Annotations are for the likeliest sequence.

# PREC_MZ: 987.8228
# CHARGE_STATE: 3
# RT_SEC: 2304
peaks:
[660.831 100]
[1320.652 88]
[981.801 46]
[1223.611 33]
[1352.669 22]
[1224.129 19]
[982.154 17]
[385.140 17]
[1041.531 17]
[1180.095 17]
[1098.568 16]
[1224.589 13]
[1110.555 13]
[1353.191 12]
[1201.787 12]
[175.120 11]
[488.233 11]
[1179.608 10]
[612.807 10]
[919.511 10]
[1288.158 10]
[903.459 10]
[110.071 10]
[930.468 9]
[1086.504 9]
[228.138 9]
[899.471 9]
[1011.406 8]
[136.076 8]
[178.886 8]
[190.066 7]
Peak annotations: immonium H at 110.071, y1 at 175.120, int VQ at 228.138, b4-H2O at 385.140, y12^2 at 660.831, y17^2 at 930.468, precursor-H2O^3 at 981.801, precursor-NH3^3 at 982.154, b24^2 at 1179.608, y11 at 1223.611, y12 at 1320.652
Plausible peptides:
1. EGESLGGIMEVQALNLPPGLGSHAQWDR (prob. 0.60)
Neutral mass: 2960.447 Da

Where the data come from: The biological material was derived from Acididesulfobacillus acetoxydans. Protease used: trypsin. Data were collected with HCD fragmentation on Orbitrap Exploris 480.